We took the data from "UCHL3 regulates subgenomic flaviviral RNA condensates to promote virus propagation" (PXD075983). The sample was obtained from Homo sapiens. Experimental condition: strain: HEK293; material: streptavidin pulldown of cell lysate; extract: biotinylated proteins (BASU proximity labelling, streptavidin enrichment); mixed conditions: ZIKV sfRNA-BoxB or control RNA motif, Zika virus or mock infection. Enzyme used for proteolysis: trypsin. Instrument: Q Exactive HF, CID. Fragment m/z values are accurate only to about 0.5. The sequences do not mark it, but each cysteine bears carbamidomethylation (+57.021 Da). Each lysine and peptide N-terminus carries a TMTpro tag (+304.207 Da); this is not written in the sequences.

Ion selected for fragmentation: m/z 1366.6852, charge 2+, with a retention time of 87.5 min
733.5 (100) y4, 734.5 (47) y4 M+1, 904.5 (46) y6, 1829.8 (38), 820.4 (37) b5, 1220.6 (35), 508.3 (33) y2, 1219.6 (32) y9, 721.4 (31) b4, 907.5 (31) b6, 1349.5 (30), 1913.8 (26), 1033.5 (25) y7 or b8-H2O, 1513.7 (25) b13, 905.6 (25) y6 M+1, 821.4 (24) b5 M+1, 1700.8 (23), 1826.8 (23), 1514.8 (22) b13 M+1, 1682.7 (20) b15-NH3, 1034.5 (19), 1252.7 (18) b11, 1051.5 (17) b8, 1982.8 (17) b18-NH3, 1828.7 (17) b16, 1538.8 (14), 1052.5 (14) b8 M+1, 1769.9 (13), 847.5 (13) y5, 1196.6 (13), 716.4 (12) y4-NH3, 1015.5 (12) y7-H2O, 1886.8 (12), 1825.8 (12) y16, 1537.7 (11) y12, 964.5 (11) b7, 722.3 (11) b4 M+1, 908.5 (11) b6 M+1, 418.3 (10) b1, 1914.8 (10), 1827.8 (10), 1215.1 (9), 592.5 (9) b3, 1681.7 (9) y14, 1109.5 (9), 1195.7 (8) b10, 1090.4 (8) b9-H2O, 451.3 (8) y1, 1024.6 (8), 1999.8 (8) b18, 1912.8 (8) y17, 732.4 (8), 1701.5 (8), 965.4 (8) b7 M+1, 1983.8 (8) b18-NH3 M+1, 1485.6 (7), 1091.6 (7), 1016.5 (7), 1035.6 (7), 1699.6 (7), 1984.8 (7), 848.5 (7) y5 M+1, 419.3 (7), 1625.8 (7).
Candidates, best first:
1) LSSEVSGSGSGNFGEEGNPQGK: very high, 99%
Formula: C102[13C]14H184N28[15N]4O43 | Calculated monoisotopic mass: 2731.3546 Da | Precursor mass error: +0.5 ppm | Explained intensity: 68% | Bond coverage: 15 of 21 | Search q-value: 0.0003 | From protein: Insulin receptor substrate 4 (IRS4, O14654) | Residues: 456-477 | Order not shown by the fragments: G9-S10, N12-F13, G14-E16, P19-Q20